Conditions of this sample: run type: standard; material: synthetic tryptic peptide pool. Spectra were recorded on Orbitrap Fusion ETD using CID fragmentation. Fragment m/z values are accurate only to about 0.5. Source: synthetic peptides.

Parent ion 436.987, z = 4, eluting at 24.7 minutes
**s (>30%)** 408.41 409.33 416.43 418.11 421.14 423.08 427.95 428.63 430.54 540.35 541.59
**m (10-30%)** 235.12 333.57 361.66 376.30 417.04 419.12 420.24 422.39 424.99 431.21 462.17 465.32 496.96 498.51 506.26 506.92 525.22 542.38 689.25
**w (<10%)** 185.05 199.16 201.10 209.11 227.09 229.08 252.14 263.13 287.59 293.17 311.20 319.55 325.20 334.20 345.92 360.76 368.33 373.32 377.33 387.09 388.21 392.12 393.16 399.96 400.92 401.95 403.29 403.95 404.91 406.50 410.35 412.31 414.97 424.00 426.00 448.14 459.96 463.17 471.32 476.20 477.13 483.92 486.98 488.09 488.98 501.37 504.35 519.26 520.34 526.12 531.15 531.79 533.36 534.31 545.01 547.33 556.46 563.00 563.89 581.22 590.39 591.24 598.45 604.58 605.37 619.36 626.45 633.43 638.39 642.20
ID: PHVQGM[+15.9949]SQILIHVNR
Reliability: confident
Other contenders: none
Molecular formula: C75H125N25O21S | Bond coverage: 9 of 14 | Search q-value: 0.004 | Peptide ends: one end was not made by the enzyme | Residues whose order the peaks leave open: P1-H2, Q8-I9, V13-R15
Ions assigned:
b2	235.12
b3	334.20
y9(3+)	360.76
y6(2+)	376.30
y3	388.21
y11(3+)	428.63
b4	462.17
b4 iso1	463.17
y8(2+)	496.96
b5	519.26
y4	525.22
y4 iso1	526.12
y9(2+)	540.35